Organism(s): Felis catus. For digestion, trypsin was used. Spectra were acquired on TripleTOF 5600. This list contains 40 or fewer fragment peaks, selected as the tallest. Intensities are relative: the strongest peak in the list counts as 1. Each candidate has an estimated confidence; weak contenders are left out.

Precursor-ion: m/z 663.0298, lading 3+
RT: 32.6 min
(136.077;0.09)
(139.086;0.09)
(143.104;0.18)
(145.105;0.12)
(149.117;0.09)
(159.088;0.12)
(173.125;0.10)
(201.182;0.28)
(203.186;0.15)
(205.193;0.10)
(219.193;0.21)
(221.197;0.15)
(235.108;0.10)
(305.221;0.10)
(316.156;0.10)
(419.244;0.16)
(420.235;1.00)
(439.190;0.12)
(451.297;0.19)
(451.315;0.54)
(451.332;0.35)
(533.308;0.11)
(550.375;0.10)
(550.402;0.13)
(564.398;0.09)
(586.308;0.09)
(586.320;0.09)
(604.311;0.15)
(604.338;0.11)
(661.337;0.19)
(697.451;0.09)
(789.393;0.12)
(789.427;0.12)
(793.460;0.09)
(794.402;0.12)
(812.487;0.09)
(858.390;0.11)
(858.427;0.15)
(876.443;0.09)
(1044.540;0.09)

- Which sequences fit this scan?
  (+304.21)-DPSGQSVSLDFVK(+304.21) (0.99)

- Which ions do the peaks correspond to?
  451.315 is y1, 550.375 is y2, 697.451 is y3, 812.487 is y4, 420.235 is b1, 604.311 is b3, 661.337 is b4, 789.393 is b5, 876.443 is b6, 586.308 is b3-H2O, 858.427 is b6-H2O, 1044.540 is b8-H2O

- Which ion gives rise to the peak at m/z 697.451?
  The peak at m/z 697.451 comes from y3, that is, the last 3 residues (FVK), charge 1+.

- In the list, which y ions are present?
  y1, y2, y3 and y4.

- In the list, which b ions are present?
  b1, b3, b4, b5 and b6.

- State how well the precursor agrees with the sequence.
  A theoretical m/z of 663.0367 puts the error at -10.4 ppm.